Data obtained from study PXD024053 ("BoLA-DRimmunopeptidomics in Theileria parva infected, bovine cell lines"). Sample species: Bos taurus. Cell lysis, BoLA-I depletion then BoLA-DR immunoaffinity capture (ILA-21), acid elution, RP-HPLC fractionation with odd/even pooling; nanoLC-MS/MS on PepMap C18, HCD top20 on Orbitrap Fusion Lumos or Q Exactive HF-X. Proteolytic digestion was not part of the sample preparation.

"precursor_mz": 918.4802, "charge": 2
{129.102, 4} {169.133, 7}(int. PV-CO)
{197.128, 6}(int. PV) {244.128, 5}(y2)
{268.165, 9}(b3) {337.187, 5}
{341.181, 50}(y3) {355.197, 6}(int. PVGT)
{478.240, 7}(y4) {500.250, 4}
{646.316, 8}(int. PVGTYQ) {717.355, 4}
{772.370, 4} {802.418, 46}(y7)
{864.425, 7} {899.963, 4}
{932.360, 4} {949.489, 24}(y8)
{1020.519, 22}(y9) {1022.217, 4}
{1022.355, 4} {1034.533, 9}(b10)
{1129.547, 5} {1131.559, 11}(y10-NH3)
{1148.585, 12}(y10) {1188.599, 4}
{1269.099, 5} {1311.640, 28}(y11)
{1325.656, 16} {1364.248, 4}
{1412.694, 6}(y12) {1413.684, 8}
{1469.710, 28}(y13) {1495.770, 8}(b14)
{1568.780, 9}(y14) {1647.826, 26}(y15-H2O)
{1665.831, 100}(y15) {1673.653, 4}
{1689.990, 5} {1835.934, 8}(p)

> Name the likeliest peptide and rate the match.
GLPVGTYQAFPNIHPPQ, almost certain

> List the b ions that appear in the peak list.
b3, b10 and b14.

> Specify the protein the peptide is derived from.
IST1 homolog (IST1, Q3ZBV1), residues 256 to 272.